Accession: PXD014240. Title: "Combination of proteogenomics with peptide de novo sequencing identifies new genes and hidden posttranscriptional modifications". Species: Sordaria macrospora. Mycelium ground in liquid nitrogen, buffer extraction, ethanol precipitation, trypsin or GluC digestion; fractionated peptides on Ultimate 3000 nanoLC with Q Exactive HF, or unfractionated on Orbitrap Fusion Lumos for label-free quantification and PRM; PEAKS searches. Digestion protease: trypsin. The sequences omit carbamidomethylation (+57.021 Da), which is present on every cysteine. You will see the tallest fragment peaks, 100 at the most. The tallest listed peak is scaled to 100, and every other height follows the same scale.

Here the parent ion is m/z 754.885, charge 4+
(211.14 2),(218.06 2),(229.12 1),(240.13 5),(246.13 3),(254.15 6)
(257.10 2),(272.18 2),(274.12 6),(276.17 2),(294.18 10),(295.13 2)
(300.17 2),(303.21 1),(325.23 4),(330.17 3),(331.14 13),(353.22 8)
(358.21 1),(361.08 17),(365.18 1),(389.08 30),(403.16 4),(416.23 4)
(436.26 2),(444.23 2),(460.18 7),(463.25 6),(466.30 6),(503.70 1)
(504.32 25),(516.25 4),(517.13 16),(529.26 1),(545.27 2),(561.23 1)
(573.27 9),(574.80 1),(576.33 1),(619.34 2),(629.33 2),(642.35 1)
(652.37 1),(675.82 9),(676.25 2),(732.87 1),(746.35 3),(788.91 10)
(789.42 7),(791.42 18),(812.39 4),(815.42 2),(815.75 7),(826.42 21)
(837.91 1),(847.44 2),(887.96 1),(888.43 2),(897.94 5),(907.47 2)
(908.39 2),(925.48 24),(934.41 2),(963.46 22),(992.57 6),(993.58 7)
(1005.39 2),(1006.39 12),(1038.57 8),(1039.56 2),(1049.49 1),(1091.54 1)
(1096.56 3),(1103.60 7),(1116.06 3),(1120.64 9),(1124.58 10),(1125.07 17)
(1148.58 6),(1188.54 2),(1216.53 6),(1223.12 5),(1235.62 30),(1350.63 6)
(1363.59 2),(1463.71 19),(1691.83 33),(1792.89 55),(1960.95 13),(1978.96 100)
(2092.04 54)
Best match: LCGLEPVGVIWTDLLDSGKGDGSAICKR
Reliability: confident
Chemical formula: C130H214N36O42S2
Calculated mass: 3015.5158 Da
Cleavages seen: 21 of 27
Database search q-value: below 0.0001
Protein's organism: Sordaria macrospora
Interpreted peaks: y18 1978.96, y17 1792.89, y19 2092.04, y16 1691.83, y12 1235.62, b9 925.48, y9 963.46, b8 826.42, y14 1463.71, y7 791.42, y18-H2O 1960.95, b3 331.14, y21²⁺ 1124.58, y15²⁺ 788.91, b5 573.27, y13²⁺ 675.82, int. PVGV 353.22, b10 1038.57, int. CGLE 460.18, y23³⁺ M+1 815.75, b2 274.12, y11 1148.58, y3 463.25, int. PVG 254.15, y13 1350.63, int. PVGVI 466.30, a4 416.23, int. IWTD 516.25, int. WTD 403.16, int. TDL 330.17, a2 246.13, y21-NH3²⁺ 1116.06, y23³⁺ 815.42, b4 444.23, y8-H2O 888.43, a5 545.27, int. CG 218.06, b9-H2O 907.47, y10 1091.54, int. DL 229.12, y4 576.33, y17-H2O²⁺ 887.96, y2 303.21, y16-NH3²⁺ 837.91, y11²⁺ 574.80